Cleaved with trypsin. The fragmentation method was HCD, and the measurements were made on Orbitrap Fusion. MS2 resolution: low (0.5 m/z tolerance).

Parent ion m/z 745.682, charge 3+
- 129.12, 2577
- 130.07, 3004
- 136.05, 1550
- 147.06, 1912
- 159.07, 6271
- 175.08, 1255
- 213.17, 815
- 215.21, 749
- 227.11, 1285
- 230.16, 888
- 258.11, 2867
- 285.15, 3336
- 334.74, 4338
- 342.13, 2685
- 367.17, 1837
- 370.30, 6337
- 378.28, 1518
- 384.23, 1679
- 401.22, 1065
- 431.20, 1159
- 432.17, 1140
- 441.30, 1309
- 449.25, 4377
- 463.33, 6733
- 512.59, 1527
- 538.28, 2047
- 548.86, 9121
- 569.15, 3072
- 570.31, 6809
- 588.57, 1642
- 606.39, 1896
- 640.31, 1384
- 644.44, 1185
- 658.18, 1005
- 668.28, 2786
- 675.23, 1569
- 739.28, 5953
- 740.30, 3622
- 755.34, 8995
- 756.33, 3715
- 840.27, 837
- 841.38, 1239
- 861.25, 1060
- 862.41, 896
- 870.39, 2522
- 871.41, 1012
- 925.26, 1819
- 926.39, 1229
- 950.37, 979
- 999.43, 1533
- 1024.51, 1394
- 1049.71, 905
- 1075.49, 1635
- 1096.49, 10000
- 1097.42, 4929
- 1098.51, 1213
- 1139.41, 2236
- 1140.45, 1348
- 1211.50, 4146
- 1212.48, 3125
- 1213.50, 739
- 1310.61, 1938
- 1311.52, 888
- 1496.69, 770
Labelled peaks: 1096.49 [y9], 548.86 [y9++], 755.34 [y6], 570.31 [b9++], 463.33 [b7++], 370.30 [b6++], 159.07 [immonium W], 739.28 [b6], 1097.42 [y9 iso1], 334.74 [b5++], 1211.50 [y10], 756.33 [y6 iso1], 740.30 [b6 iso1], 285.15 [b4++ or b2], 1212.48 [y10 iso1], 569.15 [b4], 130.07 [y1-NH3], 668.28 [b5], 129.12 [y1-H2O], 870.39 [y7], 1139.41 [b9], 1310.61 [y11], 147.06 [y1], 606.39 [y10++], 367.17 [y3], 925.26 [b7], 136.05 [immonium Y], 999.43 [y8], 378.28 [y6++], 1024.51 [b8], 640.31 [y5-H2O], 1140.45 [b9 iso1], 926.39 [b7 iso1], 871.41 [y7 iso1], 658.18 [y5], 1049.71 [y17++], 1311.52 [y11 iso1], 1496.69 [y12]
Putative peptide: HM[Oxidation]FHVAWVDPEDPYKGYK 99%
Calculated mass: 2234.0255 Da; Intensity explained: 77%; Protein's organism: Mus musculus; Precursor neutral mass: 2234.024 Da